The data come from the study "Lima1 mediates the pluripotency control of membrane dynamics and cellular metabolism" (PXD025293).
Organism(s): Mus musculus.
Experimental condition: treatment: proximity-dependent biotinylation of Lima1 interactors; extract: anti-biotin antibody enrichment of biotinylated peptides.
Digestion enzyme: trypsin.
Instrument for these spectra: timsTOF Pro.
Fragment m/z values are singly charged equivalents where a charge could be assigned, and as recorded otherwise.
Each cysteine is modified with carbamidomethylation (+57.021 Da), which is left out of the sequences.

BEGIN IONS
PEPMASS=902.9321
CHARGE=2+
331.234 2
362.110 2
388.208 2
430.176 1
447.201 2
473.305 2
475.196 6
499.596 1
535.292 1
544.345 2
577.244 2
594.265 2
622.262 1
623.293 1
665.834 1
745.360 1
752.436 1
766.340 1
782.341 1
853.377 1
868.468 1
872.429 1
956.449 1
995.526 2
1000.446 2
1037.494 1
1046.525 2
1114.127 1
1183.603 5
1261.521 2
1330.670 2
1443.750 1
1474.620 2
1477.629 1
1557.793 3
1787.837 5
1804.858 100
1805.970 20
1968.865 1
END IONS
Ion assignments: 331.234 [y3], 473.305 [y5], 544.345 [y6], 752.436 [y8], 995.526 [y10], 1183.603 [y12], 1330.670 [y13], 665.834 [y13(2+)], 1443.750 [y14], 1557.793 [y15], 362.110 [b3], 475.196 [b4], 622.262 [b5], 1261.521 [b11], 1474.620 [b14], 447.201 [a4], 594.265 [a5], 1804.858 [p]
Ranked matches:
1. SCNIFSTQDHAAAAIAK | 0.99
PTMs: only the fixed ones
Monoisotopic mass: 1803.8574 Da
Error: -4.3 ppm
Share of listed intensity explained: 74%
Cleavages seen: 9 of 16
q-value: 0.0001
Peptide ends: one end was not made by the enzyme
Order not fixed by the main ion series: S1-C2, S6-T7, Q8-D9, H10-A11, I15-K17